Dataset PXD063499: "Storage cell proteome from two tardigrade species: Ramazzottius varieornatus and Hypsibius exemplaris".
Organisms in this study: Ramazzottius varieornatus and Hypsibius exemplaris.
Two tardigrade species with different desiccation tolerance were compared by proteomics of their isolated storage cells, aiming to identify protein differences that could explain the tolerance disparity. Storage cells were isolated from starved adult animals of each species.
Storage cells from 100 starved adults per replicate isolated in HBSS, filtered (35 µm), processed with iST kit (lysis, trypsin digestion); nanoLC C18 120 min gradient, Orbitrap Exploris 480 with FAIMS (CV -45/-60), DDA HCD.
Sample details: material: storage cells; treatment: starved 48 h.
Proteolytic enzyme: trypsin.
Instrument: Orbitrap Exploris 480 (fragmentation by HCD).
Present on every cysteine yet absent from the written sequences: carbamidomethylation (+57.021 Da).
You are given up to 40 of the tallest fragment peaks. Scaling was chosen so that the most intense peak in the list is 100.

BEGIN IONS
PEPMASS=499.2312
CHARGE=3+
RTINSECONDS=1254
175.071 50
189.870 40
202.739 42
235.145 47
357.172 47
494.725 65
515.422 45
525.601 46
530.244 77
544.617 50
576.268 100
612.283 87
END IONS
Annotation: 576.268 is y6; 357.172 is y7^2; 494.725 is y10^2; 530.244 is y11^2; 175.071 is b2
Top hit: SSVYASSTHSEGGAR - highly likely, 90%
Molecular formula: C60H94N20O25 | Explained intensity: 49% | Bond coverage: 5 of 14 | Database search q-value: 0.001 | Protein: Nuclear pore complex protein Nup98-Nup96 (BV898_06751, A0A1W0WV83) | Organism: Hypsibius exemplaris | Observed mass: 1494.672 Da